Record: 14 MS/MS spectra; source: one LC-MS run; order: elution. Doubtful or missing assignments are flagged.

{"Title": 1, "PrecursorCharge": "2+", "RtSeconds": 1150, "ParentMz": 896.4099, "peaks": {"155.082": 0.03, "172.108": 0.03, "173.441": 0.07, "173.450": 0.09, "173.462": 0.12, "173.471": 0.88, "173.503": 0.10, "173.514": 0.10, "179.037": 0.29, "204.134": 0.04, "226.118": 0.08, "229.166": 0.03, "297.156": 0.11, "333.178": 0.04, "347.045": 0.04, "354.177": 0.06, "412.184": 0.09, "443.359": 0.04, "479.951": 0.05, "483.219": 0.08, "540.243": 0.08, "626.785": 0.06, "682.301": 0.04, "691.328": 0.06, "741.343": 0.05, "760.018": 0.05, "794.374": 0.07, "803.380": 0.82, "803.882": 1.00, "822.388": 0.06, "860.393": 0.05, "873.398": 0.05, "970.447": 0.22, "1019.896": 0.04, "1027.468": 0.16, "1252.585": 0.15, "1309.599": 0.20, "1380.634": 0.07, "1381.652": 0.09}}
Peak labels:
204.134  y(2) +GK
333.178  y(3) +E
873.398  y(9)
970.447  y(10) +P
1027.468  y(11) +G
1252.585  y(13) +PQ
626.785  y(13)²⁺
1309.599  y(14) +G
1380.634  y(15) +A
803.380  y(18)²⁺ +PGA
412.184  b(5)
483.219  b(6) +A
540.243  b(7) +G
682.301  y(15)-NH3²⁺
794.374  y(18)-H2O²⁺
226.118  internal-PGA
297.156  internal-PGAA
354.177  internal-AGPQ
803.882  y(18)²⁺ isotope
Likeliest peptide: GEPGAAGPQGPP(ox)GPSGEEGK (0.35)
Precursor neutral mass: 1790.805 Da

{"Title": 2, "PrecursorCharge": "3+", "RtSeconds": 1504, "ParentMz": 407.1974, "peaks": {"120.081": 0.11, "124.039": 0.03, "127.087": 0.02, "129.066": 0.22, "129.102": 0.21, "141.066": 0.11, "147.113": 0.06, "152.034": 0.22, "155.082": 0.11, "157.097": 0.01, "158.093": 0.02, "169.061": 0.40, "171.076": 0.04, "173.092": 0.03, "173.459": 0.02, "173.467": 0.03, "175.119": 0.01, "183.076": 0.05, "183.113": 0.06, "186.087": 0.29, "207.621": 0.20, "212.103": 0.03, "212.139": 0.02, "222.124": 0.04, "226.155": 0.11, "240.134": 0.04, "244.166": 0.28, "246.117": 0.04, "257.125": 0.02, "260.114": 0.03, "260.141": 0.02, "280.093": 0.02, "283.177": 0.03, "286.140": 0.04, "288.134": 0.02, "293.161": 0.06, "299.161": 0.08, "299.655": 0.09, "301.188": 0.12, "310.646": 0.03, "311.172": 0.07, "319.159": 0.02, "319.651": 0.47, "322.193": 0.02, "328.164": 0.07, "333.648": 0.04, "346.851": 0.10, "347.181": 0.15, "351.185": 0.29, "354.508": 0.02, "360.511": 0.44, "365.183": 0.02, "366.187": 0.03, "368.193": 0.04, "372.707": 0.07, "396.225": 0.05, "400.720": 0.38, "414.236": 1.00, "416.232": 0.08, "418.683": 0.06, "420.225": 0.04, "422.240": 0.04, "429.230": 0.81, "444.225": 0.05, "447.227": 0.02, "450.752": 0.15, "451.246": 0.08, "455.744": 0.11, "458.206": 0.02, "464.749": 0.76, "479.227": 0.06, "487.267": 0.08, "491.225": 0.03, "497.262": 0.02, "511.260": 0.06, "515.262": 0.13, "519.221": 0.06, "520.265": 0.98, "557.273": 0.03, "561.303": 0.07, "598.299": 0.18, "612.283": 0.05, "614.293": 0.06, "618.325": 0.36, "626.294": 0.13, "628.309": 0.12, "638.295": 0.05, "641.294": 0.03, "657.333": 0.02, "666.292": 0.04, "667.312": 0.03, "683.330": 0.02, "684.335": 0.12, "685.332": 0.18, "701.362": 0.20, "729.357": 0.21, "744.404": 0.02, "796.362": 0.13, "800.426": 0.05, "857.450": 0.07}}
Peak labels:
147.113  y(1) +K
244.166  y(2) +P
301.188  y(3) +G
414.236  y(4) +P(ox)
207.621  y(4)²⁺
561.303  y(5) +F
618.325  y(6) +G
186.087  b(2) +GQ
129.102  y(1)-H2O
226.155  y(2)-H2O
283.177  y(3)-H2O
396.225  y(4)-H2O
701.362  y(7)-CH4SO
800.426  y(8)-CH4SO
857.450  y(9)-CH4SO
169.061  b(2)-NH3
158.093  a(2)
120.081  Imm-F
Likeliest peptide: GQP(ox)GVM(ox)GFP(ox)GPK (0.70)
Precursor neutral mass: 1218.570 Da

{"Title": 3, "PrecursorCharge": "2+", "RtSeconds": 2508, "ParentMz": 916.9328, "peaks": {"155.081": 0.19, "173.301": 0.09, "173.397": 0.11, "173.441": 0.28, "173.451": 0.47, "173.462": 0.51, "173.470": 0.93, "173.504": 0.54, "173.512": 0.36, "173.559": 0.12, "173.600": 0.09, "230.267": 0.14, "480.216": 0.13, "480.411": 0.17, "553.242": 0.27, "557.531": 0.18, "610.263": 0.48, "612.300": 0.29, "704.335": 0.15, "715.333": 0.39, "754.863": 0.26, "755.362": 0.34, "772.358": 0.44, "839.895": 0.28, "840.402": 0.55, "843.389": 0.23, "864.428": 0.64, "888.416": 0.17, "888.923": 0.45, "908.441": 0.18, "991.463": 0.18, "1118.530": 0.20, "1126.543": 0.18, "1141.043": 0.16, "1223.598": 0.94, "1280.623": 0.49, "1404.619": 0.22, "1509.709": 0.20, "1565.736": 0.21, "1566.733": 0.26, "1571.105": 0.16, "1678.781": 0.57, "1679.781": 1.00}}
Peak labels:
715.333  y(7)
772.358  y(8) +G
843.389  y(9) +A
1126.543  y(12) +P(ox)GL
1223.598  y(13) +P
612.300  y(13)²⁺
1280.623  y(14) +G
754.863  y(16)²⁺ +PM
1565.736  y(17) +G
1678.781  y(18) +P(ox)
839.895  y(18)²⁺
888.416  y(19)²⁺ +P
155.081  b(2) +GP
553.242  b(6)
610.263  b(7) +G
1118.530  b(13)
755.362  y(16)²⁺ isotope
840.402  y(18)²⁺ isotope
1566.733  y(17) isotope
1679.781  y(18) isotope
Likeliest peptide: GPP(ox)GPMGPP(ox)GLAGPP(ox)GESGR (0.70)
Precursor neutral mass: 1831.851 Da

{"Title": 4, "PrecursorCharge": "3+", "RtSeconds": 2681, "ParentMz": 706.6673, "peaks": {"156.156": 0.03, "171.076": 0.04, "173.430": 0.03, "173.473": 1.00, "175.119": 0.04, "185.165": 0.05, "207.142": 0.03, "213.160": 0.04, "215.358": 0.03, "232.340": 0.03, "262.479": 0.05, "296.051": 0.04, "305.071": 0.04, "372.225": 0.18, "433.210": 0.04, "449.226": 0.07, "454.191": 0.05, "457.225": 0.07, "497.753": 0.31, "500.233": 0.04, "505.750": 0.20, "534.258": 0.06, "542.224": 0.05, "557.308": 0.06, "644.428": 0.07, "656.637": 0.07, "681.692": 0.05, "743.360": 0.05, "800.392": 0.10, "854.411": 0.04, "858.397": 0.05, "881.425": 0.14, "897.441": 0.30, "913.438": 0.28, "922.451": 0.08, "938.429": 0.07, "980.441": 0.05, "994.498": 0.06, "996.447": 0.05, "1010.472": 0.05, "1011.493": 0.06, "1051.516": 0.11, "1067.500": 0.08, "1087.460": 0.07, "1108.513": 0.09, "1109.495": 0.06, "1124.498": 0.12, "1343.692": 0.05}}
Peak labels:
372.225  y(4)
557.308  y(6) +GQ
743.360  y(8) +AD
800.392  y(9) +G
897.441  y(10) +P
449.226  y(10)²⁺
994.498  y(11) +P
497.753  y(11)²⁺
1051.516  y(12) +G
881.425  y(20)²⁺
454.191  b(5)
996.447  b(11)
1067.500  b(12) +A
1124.498  b(13) +G
Likeliest peptide: GEP(ox)GPP(ox)GPAGFAGPPGADGQPGAK (0.30) / GEP(ox)GPPGPAGFAGPP(ox)GADGQPGAK (0.05)
Positional isomers that this scan does not fully resolve.
Precursor neutral mass: 2116.980 Da

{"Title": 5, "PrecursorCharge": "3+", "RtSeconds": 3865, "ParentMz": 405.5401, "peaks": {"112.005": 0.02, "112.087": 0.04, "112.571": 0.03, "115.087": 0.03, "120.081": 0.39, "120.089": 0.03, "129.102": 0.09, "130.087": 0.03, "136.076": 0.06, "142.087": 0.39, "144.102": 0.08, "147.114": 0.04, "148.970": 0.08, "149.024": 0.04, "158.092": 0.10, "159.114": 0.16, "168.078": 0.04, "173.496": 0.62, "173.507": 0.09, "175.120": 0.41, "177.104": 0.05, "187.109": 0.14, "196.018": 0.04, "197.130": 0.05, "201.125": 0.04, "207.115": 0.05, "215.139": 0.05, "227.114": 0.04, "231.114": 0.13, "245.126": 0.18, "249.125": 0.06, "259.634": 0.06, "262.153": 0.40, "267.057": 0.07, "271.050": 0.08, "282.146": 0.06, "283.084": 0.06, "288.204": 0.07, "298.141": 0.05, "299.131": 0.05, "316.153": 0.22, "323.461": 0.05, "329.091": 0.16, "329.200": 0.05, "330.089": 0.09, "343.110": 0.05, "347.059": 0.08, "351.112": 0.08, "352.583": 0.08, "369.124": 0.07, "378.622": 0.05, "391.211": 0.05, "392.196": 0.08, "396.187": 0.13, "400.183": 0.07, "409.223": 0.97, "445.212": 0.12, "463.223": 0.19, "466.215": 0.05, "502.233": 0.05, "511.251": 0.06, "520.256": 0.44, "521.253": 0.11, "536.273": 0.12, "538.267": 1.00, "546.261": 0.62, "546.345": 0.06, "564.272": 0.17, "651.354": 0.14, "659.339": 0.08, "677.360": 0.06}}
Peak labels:
175.120  y(1) +R
262.153  y(2) +S
409.223  y(3) +F
538.267  y(4) +E
651.354  y(5) +L
316.153  b(2) +K(cm)E
463.223  b(3) +F
564.272  b(4) +T
677.360  b(5) +L
158.092  y(1)-NH3
245.126  y(2)-NH3
391.211  y(3)-H2O
392.196  y(3)-NH3
520.256  y(4)-H2O
298.141  b(2)-H2O
299.131  b(2)-NH3
445.212  b(3)-H2O
546.261  b(4)-H2O
659.339  b(5)-H2O
159.114  a(1)
536.273  a(4)
197.130  internal-TL-H2O
215.139  internal-TL
231.114  internal-FT-H2O
249.125  internal-FT
112.087  Imm-R-NH3
120.081  Imm-F
Likeliest peptide: K(cm)EFTLEFSR (0.75)
Precursor neutral mass: 1213.598 Da

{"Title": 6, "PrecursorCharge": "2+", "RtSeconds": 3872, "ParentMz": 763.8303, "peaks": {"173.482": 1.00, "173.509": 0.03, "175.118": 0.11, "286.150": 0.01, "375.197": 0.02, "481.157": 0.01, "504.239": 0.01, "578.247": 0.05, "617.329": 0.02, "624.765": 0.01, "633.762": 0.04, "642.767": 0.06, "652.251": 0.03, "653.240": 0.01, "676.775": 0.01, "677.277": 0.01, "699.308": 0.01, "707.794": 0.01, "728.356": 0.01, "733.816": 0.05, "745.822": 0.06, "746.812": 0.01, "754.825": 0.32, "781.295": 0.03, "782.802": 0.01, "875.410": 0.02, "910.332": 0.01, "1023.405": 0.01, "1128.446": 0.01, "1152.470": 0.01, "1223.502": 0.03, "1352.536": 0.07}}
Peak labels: -
Likeliest peptide: no reliable match
Precursor neutral mass: 1525.646 Da

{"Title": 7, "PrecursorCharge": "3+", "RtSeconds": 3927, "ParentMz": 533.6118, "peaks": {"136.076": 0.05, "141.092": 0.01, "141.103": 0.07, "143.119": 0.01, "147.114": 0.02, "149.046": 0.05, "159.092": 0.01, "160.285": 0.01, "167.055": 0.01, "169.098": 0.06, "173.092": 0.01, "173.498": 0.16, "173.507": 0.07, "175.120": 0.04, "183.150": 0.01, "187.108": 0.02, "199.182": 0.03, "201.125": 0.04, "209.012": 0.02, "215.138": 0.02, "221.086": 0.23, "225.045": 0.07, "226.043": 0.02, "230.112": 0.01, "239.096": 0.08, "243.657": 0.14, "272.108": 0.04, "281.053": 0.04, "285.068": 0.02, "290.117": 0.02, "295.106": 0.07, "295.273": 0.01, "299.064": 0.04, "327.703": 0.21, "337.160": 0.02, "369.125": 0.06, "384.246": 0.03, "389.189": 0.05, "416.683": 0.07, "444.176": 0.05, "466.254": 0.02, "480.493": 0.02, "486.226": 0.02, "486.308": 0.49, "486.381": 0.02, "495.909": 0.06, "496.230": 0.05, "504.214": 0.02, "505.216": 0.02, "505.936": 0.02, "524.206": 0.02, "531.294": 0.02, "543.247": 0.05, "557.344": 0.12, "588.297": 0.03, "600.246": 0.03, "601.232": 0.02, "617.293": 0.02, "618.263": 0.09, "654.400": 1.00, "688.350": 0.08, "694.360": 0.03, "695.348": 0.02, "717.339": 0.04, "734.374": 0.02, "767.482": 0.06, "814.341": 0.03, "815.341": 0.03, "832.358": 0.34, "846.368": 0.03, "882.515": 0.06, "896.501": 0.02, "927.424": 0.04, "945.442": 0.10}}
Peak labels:
175.120  y(1) +R
486.308  y(4) +PIT
243.657  y(4)²⁺
557.344  y(5) +A
654.400  y(6) +P
327.703  y(6)²⁺
767.482  y(7) +L
384.246  y(7)²⁺
882.515  y(8) +D
290.117  b(2) +C(cm)K
389.189  b(3) +V
504.214  b(4) +N(deam)
618.263  b(5) +N
832.358  b(7) +VD
416.683  b(7)²⁺
945.442  b(8) +L
272.108  b(2)-H2O
600.246  b(5)-H2O
601.232  b(5)-NH3
814.341  b(7)-H2O
927.424  b(8)-H2O
141.103  internal-PA-CO
169.098  internal-PA
444.176  internal-N(deam)NVD
Likeliest peptide: C(cm)KVN(deam)NVDLPAPITR (0.85) / C(cm)KVNN(deam)VDLPAPITR (0.15)
Positional isomers that this scan does not fully resolve.
Mods: carboxymethylation on C1 and deamidation on N4; Mass error: +0.1 ppm; Intensity explained: 62%; Precursor neutral mass: 1597.814 Da

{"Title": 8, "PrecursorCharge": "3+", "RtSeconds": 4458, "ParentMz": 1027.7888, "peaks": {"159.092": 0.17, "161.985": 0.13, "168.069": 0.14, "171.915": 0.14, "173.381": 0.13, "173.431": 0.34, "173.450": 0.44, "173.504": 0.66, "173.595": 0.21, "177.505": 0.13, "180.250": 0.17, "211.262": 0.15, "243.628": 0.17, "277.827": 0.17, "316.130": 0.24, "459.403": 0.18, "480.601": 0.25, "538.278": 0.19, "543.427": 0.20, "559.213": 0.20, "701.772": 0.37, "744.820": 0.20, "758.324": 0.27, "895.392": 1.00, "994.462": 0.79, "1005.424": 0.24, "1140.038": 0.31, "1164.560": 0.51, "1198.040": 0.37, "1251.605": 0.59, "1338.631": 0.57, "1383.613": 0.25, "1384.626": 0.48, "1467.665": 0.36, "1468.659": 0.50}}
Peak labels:
895.392  y(7)
994.462  y(8) +V
1164.560  y(10) +GL
1251.605  y(11) +S
1338.631  y(12) +S
1467.665  y(13) +E
1140.038  y(20)²⁺
1383.613  y(24)²⁺
316.130  b(2) +WE
559.213  b(4) +EN
701.772  b(11)²⁺
758.324  b(12)²⁺ +L
159.092  Imm-W
1468.659  y(13) isotope
Likeliest peptide: WEENEN(deam)GRC(cm)PQLVESSGLVNEQYEGR (0.85)
Mods: deamidation on N6 and carboxymethylation on C9; Mass error: +0.9 ppm; Intensity explained: 55%; Precursor neutral mass: 3080.345 Da

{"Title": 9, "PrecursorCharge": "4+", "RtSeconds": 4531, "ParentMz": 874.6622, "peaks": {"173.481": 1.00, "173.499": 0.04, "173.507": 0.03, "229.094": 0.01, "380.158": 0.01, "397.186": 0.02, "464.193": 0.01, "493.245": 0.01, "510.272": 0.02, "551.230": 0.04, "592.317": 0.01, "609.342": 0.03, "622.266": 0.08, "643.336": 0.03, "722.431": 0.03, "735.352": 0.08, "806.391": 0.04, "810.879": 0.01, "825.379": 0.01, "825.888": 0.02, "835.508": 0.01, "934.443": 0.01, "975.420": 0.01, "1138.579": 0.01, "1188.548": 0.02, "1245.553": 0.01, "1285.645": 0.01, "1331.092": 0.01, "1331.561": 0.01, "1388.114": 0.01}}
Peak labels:
464.193  y(3) +C(cm)QR
551.230  y(4) +S
622.266  y(5) +A
735.352  y(6) +L
806.391  y(7) +A
934.443  y(8) +Q
975.420  y(17)²⁺
1245.553  y(22)²⁺
1331.092  y(24)²⁺ +GN
229.094  b(2) +NN
397.186  b(4) +PA
510.272  b(5) +I
609.342  b(6) +V
722.431  b(7) +I
835.508  b(8) +I
380.158  b(4)-NH3
493.245  b(5)-NH3
592.317  b(6)-NH3
Likeliest peptide: NNPAIVIIGNNGQIQYDHQN(deam)DGANQALASC(cm)QR (0.35) / NNPAIVIIGNNGQIQYDHQNDGAN(deam)QALASC(cm)QR (0.30) / NNPAIVIIGNN(deam)GQIQYDHQNDGANQALASC(cm)QR (0.15)
Positional isomers that this scan does not fully resolve.
Precursor neutral mass: 3494.620 Da

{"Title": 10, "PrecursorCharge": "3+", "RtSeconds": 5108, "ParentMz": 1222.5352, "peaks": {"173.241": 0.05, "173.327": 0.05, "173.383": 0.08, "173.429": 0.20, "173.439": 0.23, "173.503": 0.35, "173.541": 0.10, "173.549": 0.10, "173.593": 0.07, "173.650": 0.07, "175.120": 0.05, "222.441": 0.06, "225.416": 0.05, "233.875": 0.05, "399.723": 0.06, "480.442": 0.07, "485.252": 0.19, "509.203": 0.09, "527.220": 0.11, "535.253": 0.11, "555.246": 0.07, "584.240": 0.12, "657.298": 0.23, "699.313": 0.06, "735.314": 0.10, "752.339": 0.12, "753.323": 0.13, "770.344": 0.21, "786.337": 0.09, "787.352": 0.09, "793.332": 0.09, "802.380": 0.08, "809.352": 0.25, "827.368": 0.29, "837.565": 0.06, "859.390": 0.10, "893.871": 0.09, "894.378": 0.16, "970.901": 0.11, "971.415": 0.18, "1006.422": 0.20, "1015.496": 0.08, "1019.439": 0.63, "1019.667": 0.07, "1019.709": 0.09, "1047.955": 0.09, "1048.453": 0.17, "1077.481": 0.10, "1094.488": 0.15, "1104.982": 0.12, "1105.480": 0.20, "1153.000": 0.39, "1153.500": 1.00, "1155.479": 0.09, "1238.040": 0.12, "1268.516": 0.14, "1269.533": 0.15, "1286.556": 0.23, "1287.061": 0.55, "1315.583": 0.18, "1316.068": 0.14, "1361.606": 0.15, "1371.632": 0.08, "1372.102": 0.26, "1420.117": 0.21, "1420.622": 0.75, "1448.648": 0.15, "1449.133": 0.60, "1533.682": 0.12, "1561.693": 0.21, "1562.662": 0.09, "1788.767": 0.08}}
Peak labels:
175.120  y(1) +R
485.252  y(3) +FY
657.298  y(5) +GD
786.337  y(6) +E
1006.422  y(8) +GY
1153.500  y(9) +F
1268.516  y(10) +D
893.871  y(16)²⁺
970.901  y(18)²⁺ +PG
1019.439  y(19)²⁺ +P
1047.955  y(20)²⁺ +G
1153.000  y(22)²⁺ +PP(ox)
1238.040  y(24)²⁺ +P(ox)G
1286.556  y(25)²⁺ +P
1420.117  y(28)²⁺ +PP(ox)G
1448.648  y(29)²⁺ +G
699.313  b(8)
770.344  b(9) +A
827.368  b(10) +G
1094.488  b(13) +PP(ox)G
1361.606  b(16) +PP(ox)G
527.220  b(6)-H2O
584.240  b(7)-H2O
752.339  b(9)-H2O
753.323  b(9)-NH3
809.352  b(10)-H2O
1077.481  b(13)-NH3
535.253  internal-PP(ox)GPP(ox)G
894.378  y(16)²⁺ isotope
1048.453  y(20)²⁺ isotope
1287.061  y(25)²⁺ isotope
Likeliest peptide: GSQGSQGPAGPP(ox)GPP(ox)GPP(ox)GPPGPSGGGYDFGYEGDFYR (0.35)
Precursor neutral mass: 3664.584 Da

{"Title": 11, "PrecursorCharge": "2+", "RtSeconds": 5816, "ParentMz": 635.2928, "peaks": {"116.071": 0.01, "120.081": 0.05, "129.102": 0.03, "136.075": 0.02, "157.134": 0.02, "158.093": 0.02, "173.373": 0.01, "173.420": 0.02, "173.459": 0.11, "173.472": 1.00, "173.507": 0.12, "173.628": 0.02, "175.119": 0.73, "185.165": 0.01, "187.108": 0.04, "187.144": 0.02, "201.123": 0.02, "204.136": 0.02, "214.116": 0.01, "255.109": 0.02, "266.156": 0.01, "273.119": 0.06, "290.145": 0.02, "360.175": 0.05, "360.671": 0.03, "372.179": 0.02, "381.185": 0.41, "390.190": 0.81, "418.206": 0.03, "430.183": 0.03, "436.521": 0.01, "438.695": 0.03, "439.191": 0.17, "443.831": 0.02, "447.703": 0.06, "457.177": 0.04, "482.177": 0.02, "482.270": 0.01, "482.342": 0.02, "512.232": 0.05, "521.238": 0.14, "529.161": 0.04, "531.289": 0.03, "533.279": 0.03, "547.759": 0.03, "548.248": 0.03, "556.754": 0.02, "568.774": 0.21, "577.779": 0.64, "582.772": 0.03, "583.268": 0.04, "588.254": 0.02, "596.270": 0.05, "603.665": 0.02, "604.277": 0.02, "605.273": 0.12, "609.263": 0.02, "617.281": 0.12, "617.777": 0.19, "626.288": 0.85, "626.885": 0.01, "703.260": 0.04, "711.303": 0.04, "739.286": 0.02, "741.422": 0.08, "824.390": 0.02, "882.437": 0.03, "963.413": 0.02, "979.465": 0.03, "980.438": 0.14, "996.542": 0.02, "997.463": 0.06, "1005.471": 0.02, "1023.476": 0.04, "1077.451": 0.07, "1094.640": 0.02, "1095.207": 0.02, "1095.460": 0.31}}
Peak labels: -
Likeliest peptide: not identified
Precursor neutral mass: 1268.571 Da

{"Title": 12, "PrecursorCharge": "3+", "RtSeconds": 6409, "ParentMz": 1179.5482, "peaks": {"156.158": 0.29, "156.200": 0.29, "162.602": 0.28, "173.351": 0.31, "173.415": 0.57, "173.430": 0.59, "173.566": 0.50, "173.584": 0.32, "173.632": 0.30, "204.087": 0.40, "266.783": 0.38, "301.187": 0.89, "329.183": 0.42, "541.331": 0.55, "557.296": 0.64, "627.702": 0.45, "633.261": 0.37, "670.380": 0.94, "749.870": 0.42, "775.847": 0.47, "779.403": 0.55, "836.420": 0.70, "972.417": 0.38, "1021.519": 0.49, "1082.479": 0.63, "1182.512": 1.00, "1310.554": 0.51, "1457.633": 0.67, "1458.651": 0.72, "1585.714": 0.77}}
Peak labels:
301.187  y(3) +GPK
779.403  y(7)
836.420  y(8) +G
1182.512  y(11) +C(cm)NA
1310.554  y(12) +Q
1457.633  y(13) +F
1585.714  y(14) +Q
541.331  b(6)
670.380  b(7) +E
329.183  internal-SGAL
Likeliest peptide: IVSGALEPDQEYTYGQ(deam)VVQFQC(cm)NAGYSLDGPK with an M+1 precursor (0.30) / IVSGALEPDQ(deam)EYTYGQVVQFQC(cm)NAGYSLDGPK with an M+1 precursor (0.30) / IVSGALEPDQEYTYGQVVQFQC(cm)NAGYSLDGPK with an M+2 precursor (0.25)
The 1 Da shift has two readings: isotope or deamidation.
Precursor neutral mass: 3535.623 Da (M+1 peak)

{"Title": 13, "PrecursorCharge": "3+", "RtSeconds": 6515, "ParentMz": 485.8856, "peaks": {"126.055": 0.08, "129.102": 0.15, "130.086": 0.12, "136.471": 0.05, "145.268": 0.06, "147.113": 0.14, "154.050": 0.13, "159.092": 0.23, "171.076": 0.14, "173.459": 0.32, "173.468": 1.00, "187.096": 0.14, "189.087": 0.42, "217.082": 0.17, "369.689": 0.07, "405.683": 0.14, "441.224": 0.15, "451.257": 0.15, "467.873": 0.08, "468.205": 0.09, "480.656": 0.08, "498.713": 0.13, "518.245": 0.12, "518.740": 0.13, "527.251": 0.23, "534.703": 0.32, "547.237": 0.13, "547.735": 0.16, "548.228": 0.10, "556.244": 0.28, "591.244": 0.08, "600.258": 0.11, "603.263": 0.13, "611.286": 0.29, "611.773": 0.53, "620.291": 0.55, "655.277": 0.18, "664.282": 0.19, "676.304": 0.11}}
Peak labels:
147.113  y(1) +K
655.277  y(5)
441.224  y(7)²⁺ +LL
527.251  y(9)²⁺ +GD
620.291  y(10)²⁺ +W
217.082  b(2) +SE
129.102  y(1)-H2O
130.086  y(1)-NH3
518.245  y(9)-H2O²⁺
518.740  y(9)-NH3²⁺
611.286  y(10)-H2O²⁺
611.773  y(10)-NH3²⁺
676.304  y(11)-NH3²⁺
189.087  a(2)
159.092  Imm-W
Likeliest peptide: SEWGDLLNDLQK plus a calcium ion in place of two protons (+37.947 Da), site not determined (0.40)
Precursor neutral mass: 1454.635 Da

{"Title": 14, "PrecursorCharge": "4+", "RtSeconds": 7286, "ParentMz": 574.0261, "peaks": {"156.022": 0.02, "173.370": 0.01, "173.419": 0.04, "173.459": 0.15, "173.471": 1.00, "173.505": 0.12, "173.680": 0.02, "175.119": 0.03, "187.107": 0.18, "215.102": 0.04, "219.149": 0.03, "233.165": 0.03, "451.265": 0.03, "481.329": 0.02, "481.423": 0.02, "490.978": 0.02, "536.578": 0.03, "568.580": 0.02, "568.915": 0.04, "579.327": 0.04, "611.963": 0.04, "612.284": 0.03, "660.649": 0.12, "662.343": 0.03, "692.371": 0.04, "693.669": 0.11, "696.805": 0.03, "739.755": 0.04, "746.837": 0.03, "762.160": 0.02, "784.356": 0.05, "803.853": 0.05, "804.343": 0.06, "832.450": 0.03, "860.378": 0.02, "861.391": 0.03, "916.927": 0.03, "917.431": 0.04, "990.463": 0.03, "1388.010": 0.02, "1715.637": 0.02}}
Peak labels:
175.119  y(1) +R
451.265  y(3) +YI
579.327  y(4) +Q
803.853  y(14)²⁺
860.378  y(15)²⁺ +I
916.927  y(16)²⁺ +L
990.463  y(17)²⁺ +F
215.102  b(2) +DV
187.107  a(2)
917.431  y(16)²⁺ isotope
Likeliest peptide: DVVFLIDGSQTAGPEFQYIR with a calcium ion in place of two protons (+37.947 Da); the site is not settled (0.40)
Precursor neutral mass: 2292.075 Da

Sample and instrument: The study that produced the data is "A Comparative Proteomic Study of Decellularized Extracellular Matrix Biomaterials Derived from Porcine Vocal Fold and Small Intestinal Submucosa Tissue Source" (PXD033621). Species: Sus scrofa. Experimental condition: material: vocal fold; treatment: native (not decellularized). The proteins underwent trypsin digestion. Run on Orbitrap Fusion.